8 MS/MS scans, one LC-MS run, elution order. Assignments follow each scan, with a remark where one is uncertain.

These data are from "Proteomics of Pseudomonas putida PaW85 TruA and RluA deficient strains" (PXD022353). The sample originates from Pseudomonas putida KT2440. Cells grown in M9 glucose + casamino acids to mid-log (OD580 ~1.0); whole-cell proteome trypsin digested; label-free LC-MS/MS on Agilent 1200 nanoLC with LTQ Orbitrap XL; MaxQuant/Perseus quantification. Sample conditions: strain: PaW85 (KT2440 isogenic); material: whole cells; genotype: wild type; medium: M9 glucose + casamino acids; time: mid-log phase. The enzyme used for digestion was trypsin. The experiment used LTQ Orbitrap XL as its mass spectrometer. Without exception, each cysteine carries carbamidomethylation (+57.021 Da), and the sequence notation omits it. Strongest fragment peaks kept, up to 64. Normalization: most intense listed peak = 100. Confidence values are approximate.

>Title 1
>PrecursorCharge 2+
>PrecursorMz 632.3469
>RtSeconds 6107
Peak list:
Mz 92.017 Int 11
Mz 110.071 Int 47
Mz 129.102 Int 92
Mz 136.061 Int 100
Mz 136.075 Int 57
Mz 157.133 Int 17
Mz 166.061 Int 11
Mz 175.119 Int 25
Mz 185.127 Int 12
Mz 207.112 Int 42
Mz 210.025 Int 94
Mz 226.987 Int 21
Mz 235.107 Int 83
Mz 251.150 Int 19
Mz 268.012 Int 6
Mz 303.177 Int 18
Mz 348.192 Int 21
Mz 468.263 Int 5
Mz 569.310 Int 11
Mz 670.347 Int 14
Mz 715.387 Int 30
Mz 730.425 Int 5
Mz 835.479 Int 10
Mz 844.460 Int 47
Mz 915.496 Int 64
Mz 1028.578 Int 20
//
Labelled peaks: y1 = 175.119, y2 = 303.177, y6 = 730.425, y7 = 844.460, y8 = 915.496, y9 = 1028.578, b2 = 235.107, b3 = 348.192, a2 = 207.112, internal AL-CO = 157.133, internal AL = 185.127, Y immonium = 136.075
Leading candidate: YALANNTLVQR at M+1, probability 99%

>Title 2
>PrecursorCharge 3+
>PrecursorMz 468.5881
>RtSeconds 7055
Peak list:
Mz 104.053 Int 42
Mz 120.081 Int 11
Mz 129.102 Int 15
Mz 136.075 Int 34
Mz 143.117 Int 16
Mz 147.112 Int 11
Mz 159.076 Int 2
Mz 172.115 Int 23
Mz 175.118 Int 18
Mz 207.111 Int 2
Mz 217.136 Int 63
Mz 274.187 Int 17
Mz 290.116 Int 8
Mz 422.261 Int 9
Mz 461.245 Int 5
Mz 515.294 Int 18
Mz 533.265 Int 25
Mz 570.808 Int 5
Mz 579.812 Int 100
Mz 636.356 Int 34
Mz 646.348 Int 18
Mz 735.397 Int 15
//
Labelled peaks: y1 = 175.118, y5 = 461.245, y8(2+) = 422.261, y10(2+) = 515.294, y11(2+) = 579.812, y12(2+) = 636.356, y11-H2O(2+) = 570.808, a2 = 217.136, internal AS = 159.076, M immonium = 104.053
Leading candidate: MIEADRLIAASGR at M+1, probability 99%

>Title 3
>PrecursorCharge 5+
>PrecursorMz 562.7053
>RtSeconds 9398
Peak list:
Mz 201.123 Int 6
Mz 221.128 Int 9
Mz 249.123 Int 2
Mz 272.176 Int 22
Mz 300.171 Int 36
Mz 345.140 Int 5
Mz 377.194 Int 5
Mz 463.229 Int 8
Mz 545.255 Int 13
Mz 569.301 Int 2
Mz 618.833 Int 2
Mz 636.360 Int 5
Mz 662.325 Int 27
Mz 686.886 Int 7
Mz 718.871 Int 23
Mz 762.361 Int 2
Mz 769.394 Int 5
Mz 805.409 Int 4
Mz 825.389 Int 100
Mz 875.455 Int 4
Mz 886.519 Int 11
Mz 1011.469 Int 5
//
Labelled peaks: y8 = 886.519, y12(2+) = 636.360, y13(2+) = 686.886, b7 = 805.409, b13(2+) = 718.871, b14(2+) = 769.394
Leading candidate: VLKDEGYIAGYQVTGEAKPSLSIELK at M+1, probability 40%; else VLKDEGYIAGYQVTADAKPSLSIELK at M+1, probability 15%

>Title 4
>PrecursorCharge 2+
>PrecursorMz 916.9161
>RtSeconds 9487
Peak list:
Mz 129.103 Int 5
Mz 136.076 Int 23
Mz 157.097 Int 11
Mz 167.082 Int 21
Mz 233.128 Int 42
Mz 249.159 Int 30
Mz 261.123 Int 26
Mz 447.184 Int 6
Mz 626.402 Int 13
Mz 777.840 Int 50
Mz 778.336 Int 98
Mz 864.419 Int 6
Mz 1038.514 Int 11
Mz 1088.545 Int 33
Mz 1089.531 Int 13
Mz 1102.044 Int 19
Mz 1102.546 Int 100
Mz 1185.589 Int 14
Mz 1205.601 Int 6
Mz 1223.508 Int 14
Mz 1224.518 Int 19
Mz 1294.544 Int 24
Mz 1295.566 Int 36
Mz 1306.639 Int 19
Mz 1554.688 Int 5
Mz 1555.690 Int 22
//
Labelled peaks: y8 = 864.419, y11 = 1223.508, y12 = 1294.544, y14 = 1554.688, y14(2+) = 777.840, a2 = 249.159, internal PYAD = 447.184, Y immonium = 136.076, y14(2+) isotope = 778.336, y11 isotope = 1224.518, y14 isotope = 1555.690
Leading candidate: YLPYADDESAMTDAIR at M+2, probability 90%

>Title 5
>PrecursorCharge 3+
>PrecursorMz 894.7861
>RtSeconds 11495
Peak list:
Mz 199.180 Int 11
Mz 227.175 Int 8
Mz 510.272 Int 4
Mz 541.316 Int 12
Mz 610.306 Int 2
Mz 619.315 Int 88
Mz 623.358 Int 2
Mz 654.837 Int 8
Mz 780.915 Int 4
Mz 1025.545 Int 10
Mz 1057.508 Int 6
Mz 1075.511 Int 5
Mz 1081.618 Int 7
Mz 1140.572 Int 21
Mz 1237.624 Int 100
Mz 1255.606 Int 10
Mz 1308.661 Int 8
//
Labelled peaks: y4 = 510.272, y5 = 623.358, b2 = 227.175, b10 = 1075.511, b10-H2O = 1057.508, b12-H2O = 1255.606, a2 = 199.180
Leading candidate: ILTDSTLDESPTVAPNGTM(+15.99)VIYATR at M+1, probability 55%

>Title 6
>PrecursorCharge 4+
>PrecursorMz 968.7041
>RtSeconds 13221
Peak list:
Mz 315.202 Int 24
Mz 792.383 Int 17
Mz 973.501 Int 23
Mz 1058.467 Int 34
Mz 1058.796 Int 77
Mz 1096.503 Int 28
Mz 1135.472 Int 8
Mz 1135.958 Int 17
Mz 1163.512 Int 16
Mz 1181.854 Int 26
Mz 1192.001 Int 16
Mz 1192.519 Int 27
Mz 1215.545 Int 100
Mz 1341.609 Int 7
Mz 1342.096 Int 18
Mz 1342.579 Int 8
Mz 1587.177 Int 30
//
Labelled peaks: y6 = 792.383, y17(2+) = 1135.472, y18(2+) = 1192.001, y21(2+) = 1341.609, y25(2+) = 1587.177, y25(3+) = 1058.467, y29(3+) = 1181.854, y30(3+) = 1215.545, y25(3+) isotope = 1058.796
Leading candidate: LLTGAELPEHQAEVIEDQDWERSWMDNFQPMR at M+1, probability 60%

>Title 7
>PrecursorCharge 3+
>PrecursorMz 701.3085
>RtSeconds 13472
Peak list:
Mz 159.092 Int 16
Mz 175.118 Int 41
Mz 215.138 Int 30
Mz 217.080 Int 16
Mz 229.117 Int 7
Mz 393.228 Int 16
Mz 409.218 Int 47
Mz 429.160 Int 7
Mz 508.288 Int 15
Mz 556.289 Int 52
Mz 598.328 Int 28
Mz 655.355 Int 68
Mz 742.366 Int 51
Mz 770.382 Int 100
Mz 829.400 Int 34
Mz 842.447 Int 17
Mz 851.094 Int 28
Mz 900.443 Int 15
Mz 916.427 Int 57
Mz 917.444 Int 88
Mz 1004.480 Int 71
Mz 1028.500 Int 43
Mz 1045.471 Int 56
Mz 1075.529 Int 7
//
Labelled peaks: y1 = 175.118, y3 = 393.228, y4 = 556.289, y5 = 742.366, y6 = 829.400, y7 = 916.427, y8 = 1045.471, b4-H2O = 429.160, W immonium = 159.092
Leading candidate: ETDTM(+15.99)DTFVESSWYFAR at M+1, probability 90%

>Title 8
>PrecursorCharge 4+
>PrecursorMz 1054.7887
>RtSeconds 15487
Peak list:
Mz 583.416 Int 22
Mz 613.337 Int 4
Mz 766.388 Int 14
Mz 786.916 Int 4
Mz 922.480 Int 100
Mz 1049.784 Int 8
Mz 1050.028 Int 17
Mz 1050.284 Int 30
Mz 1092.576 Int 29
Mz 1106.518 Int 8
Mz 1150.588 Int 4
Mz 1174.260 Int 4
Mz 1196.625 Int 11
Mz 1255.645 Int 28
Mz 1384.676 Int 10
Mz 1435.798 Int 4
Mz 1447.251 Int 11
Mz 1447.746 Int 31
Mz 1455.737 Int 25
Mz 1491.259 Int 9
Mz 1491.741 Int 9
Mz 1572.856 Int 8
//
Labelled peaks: y5 = 583.416, y13 = 1435.798, y14 = 1572.856, y14(2+) = 786.916, y24(2+) = 1447.251, b7 = 766.388, b10 = 1106.518, prec-H2O(4+) = 1049.784, prec-NH3(4+) = 1050.028, prec-NH3(4+) isotope = 1050.284, y24(2+) isotope = 1447.746
Leading candidate: EFAPHLAPNEKSPEYIDYLQWIHFSESSAMLPLLLK at M+2, probability 55%